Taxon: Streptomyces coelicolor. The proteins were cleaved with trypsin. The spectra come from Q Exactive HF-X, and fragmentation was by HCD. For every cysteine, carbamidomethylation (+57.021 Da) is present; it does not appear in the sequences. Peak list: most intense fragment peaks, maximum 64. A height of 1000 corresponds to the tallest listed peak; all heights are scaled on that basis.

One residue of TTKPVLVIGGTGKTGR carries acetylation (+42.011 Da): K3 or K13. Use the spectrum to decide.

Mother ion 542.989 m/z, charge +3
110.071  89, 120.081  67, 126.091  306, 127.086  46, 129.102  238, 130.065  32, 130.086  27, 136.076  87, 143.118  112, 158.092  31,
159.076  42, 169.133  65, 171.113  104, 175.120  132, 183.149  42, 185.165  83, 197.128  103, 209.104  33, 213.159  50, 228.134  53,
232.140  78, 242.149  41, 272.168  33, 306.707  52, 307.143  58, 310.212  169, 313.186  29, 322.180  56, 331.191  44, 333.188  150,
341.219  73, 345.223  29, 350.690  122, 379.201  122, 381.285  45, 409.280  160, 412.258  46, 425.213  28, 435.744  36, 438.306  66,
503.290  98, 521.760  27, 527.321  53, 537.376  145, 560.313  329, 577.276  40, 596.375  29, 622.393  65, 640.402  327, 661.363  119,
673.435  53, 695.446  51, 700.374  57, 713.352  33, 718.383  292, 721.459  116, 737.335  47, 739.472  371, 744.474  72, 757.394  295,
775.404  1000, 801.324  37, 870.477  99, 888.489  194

The residue carrying it is K13: TTKPVLVIGGTGK[Acetyl]TGR. There is a fit between y5 at 560.313, b7 at 739.472 and y8 at 775.404 and K13, and none between y5 at 560.313, b7 at 739.472 and y8 at 775.404 and K3.

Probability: 99%
Matched peaks: immonium K(ac)-NH3 = 126.09; immonium K(ac) = 143.12; y1-NH3 = 158.09; int. GT = 159.08; int. PV-CO = 169.13; int. IG = 171.11; y1 = 175.12; int. VL-CO = 185.17; int. PV = 197.13; int. VL = 213.16; int. GK[Acetyl] = 228.13; y2 = 232.14; int. PVL = 310.21; b3-H2O = 313.19; y6-H2O²⁺ = 322.18; y3 = 333.19; y7-H2O²⁺ = 350.69; y8-H2O²⁺ = 379.20; int. PVLV = 409.28; y9-H2O²⁺ = 435.74; int. KPVL = 438.31; y4 = 503.29; b5 = 527.32; y5 = 560.31; b6-H2O = 622.39; b6 = 640.40; y6 = 661.36; y7-H2O = 700.37; y7 = 718.38; b7-H2O = 721.46; b7 = 739.47; y8-H2O = 757.39; y8 = 775.40; y9-H2O = 870.48; y9 = 888.49